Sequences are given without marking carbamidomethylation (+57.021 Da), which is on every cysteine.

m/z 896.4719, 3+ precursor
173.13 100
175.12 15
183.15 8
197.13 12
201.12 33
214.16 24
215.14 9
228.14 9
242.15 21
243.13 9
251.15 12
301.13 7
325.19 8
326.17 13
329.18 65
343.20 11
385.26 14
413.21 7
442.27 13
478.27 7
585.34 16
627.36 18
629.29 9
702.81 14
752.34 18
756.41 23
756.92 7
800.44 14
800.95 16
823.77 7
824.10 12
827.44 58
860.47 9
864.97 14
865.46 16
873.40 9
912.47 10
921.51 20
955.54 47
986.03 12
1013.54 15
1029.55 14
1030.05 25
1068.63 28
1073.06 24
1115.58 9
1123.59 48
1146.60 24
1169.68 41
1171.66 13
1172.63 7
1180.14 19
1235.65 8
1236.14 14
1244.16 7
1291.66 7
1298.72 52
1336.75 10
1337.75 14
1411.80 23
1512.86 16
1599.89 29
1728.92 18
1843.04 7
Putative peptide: TVQLTSSELESTLETLKAENQPIR
Conf.: 99%
PTMs: none; Calculated monoisotopic mass: 2686.4025 Da; Precursor error: -3.2 ppm; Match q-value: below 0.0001; Organism: Homo sapiens; Residues whose order the peaks leave open: T1-V2, N20-Q21, P22-I23
Fragment ions:
- y1, 175.12
- y3, 385.26
- y5, 627.36
- y6, 756.41
- y7, 827.44
- y8, 955.54
- y8^2, 478.27
- y9, 1068.63
- y10, 1169.68
- y10^2, 585.34
- y11, 1298.72
- y12, 1411.80
- y13, 1512.86
- y13^2, 756.92
- y14, 1599.89
- y14^2, 800.44
- y15, 1728.92
- y15^2, 864.97
- y16^2, 921.51
- y17^2, 986.03
- y18^2, 1029.55
- y19^2, 1073.06
- y20^2, 1123.59
- y21^2, 1180.14
- y22^2, 1244.16
- b2, 201.12
- b3, 329.18
- b4, 442.27
- y22-NH3^2, 1235.65
- a2, 173.13
- internal QL-CO, 214.16
- internal VQ, 228.14
- internal QL, 242.15
- internal EL, 243.13
- internal QLT-H2O, 325.19
- internal QLT, 343.20
- y14^2 isotope, 800.95
- y15^2 isotope, 865.46
- y18^2 isotope, 1030.05

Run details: The sample analysed here came from Homo sapiens. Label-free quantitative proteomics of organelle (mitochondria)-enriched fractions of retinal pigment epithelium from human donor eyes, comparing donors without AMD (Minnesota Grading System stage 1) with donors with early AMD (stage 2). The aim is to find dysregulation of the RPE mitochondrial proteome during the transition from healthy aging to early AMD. Sample details: material: retinal pigment epithelium, organelle-enriched fraction; clinical group: early AMD (Minnesota Grading System stage 2). The enzyme used for digestion was trypsin. Spectra from Orbitrap Fusion Lumos.